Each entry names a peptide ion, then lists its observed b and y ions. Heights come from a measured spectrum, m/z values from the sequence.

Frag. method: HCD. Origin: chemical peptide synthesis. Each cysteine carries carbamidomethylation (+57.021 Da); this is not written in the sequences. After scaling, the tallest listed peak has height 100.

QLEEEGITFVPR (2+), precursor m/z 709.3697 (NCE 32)
175.119 → 13 y1
242.150 → 28 b2
272.172 → 81 y2
371.193 → 16 b3
371.240 → 27 y3
500.235 → 4 b4
518.309 → 27 y4
619.356 → 95 y5
686.299 → 2 b6
732.440 → 19 y6
789.462 → 100 y7
918.504 → 53 y8
1047.547 → 48 y9
1176.589 → 76 y10
1289.674 → 8 y11

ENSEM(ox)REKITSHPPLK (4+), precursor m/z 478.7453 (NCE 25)
147.113 → 15 y1
227.655 → 100 y4(2+)
244.093 → 7 b2
357.250 → 15 y3
390.224 → 6 y7(2+)
446.766 → 7 y8(2+)
454.302 → 70 y4
484.938 → 15 y12(3+)
486.893 → 8 b12(3+)
510.814 → 3 y9(2+)
527.952 → 5 y13(3+)
556.963 → 46 y14(3+)
589.289 → 23 b15(3+)
594.977 → 20 y15(3+)
661.306 → 4 b11(2+)
729.836 → 33 b12(2+)
779.441 → 4 y7
892.525 → 3 y8

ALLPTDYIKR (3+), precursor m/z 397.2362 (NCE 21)
175.119 → 2 y1
185.128 → 21 b2
298.213 → 3 b3
398.222 → 3 y6(2+)
446.748 → 100 y7(2+)
503.290 → 57 y8(2+)
559.832 → 2 y9(2+)
579.361 → 2 y4
694.388 → 4 y5
795.436 → 6 y6
892.489 → 2 y7

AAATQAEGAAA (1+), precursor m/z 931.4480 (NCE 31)
214.119 → 53 b3
315.166 → 58 b4
443.225 → 100 b5
514.262 → 81 b6
643.305 → 59 b7
700.326 → 78 b8
771.363 → 85 b9

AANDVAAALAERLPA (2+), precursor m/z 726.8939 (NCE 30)
143.081 → 13 b2
187.108 → 48 y2
257.124 → 2 b3
300.192 → 6 y3
372.151 → 9 b4
456.293 → 12 y4
471.220 → 8 b5
542.257 → 12 b6
577.302 → 8 b12(2+)
585.336 → 20 y5
613.294 → 6 b7
684.331 → 6 b8
769.457 → 38 y7
840.494 → 54 y8
868.452 → 2 b10
911.531 → 100 y9
1153.596 → 10 b12
1266.680 → 18 b13
1310.706 → 3 y13